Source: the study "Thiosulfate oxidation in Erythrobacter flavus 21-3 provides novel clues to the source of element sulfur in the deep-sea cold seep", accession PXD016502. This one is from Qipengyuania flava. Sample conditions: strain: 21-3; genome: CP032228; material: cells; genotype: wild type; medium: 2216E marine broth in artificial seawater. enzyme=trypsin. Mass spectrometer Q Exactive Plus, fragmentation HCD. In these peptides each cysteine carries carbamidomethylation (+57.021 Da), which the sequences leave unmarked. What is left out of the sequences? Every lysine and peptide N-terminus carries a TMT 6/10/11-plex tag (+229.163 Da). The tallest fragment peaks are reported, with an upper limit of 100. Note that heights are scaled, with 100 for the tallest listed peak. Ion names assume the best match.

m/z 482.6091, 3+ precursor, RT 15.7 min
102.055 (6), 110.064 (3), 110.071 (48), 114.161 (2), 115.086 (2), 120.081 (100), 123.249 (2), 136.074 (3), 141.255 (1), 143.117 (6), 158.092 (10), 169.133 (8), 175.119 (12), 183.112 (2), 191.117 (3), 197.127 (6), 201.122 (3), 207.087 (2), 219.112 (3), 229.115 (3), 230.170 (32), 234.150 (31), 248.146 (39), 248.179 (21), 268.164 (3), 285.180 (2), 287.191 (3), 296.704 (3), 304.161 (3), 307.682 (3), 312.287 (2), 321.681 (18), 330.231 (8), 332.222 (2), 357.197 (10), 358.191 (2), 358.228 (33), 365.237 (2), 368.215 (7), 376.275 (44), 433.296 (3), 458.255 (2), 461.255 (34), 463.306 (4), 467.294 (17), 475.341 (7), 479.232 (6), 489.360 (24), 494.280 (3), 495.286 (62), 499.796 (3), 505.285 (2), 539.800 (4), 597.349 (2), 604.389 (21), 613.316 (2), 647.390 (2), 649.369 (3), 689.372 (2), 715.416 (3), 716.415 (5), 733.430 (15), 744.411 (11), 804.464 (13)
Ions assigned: 102.055: immonium E | 110.071: immonium H | 120.081: immonium F | 191.117: FA-CO internal | 201.122: DL-CO internal | 219.112: FA internal | 229.115: DL internal | 230.170: whole tag | 248.146: b3^2 | 287.191: b1 | 321.681: b4^2 | 330.231: a2 | 357.197: b5^2 | 358.228: b2 | 376.275: y1 | 467.294: a3 | 479.232: b7^2 | 489.360: y2 | 495.286: b3 | 604.389: y3 | 715.416: y4-H2O | 733.430: y4 | 804.464: y5
Candidate: GAHFAEDLK - 0.99
Mods: only the fixed ones | Elemental formula: C60[13C]8H106N14[15N]2O18 | Monoisotopic mass: 1444.8080 Da | Error: -1.8 ppm | Share of listed intensity explained: 69% | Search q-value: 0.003 | Precursor neutral mass: 1444.805 Da